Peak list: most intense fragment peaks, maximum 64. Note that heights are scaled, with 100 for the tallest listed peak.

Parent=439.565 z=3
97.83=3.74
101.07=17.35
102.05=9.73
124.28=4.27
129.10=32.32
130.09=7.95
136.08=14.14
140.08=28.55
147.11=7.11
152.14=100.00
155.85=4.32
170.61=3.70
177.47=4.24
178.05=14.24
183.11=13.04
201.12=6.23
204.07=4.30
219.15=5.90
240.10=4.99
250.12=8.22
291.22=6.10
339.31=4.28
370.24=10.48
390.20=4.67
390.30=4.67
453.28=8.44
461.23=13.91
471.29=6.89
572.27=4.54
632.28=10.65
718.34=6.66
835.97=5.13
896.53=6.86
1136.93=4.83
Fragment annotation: 101.07 Q immonium, 102.05 E immonium, 129.10 y1-H2O, 130.09 y1-NH3, 147.11 y1, 201.12 y2-NH3, 370.24 b4, 390.20 y3, 453.28 b5-H2O, 461.23 y4, 471.29 b5, 572.27 y5-NH3, 718.34 y6
Best candidate: KGALTQEQAD[Carbamidomethyl]AK (prob. 0.75)
Observed mass: 1315.673 Da

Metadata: Biological source: Flavobacterium johnsoniae. The sample: strain: CJ1827 (streptomycin-resistant derivative of ATCC 17061); material: cell lysate; medium: Casitone Yeast Extract (CYE); extract: anti-GFP co-immunoprecipitation after DSSO cross-linking. The digesting enzyme was trypsin. Instrument: Q Exactive Plus. Fragments with a clear isotope pattern were recalculated as singly charged ions.